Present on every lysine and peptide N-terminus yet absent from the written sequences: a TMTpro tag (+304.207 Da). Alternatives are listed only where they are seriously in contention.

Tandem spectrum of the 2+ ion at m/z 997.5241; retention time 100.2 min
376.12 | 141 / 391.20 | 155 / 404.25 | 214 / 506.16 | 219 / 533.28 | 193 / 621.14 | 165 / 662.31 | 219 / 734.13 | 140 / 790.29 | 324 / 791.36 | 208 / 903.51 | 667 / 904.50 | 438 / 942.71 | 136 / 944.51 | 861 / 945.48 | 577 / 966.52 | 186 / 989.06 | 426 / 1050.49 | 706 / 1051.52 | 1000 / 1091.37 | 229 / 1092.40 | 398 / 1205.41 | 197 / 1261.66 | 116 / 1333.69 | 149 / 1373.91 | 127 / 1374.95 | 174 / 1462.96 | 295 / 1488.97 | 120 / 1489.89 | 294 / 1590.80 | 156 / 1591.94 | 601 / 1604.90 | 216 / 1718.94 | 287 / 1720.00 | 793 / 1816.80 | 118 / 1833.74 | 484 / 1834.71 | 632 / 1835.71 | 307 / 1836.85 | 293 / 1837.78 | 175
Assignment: VEEQLFPLIDDDTR - confident
Mods: only the fixed ones; Formula: C82[13C]7H141N19[15N]2O30; Calculated mass: 1993.0329 Da; Error: +0.4 ppm; Matched intensity: 47%; Backbone bonds with an ion: 11 of 13; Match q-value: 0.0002; Species: Mus musculus; Measured neutral mass: 1993.034 Da; Order not shown by the fragments: P7-L8, T13-R14
Ions assigned: a1 at 376.12 | y3 at 391.20 | b1 at 404.25 | y4 at 506.16 | b2 at 533.28 | y5 at 621.14 | b3 at 662.31 | y6 at 734.13 | b4 at 790.29 | b4 M+1 at 791.36 | b5 at 903.51 | b5 M+1 at 904.50 | y8 at 944.51 | y8 M+1 at 945.48 | b6 at 1050.49 | y9 at 1091.37 | b9 at 1373.91 | b10 at 1488.97 | y13 at 1590.80 | b12 at 1718.94

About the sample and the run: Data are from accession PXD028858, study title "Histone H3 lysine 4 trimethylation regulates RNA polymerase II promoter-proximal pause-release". The material is from Mus musculus. Conditions of this sample: strain: E14 embryonic stem cells, DPY30-mAID; material: cells; extract: immunoprecipitate; mixed conditions: vehicle (DMSO) 0 h and auxin 8 h; anti-RNA polymerase II and IgG control pull-downs. Proteins were proteolysed with trypsin. Precursors were fragmented using CID; instrument: Orbitrap Fusion Lumos. Expect fragment mass errors of up to 0.5 m/z.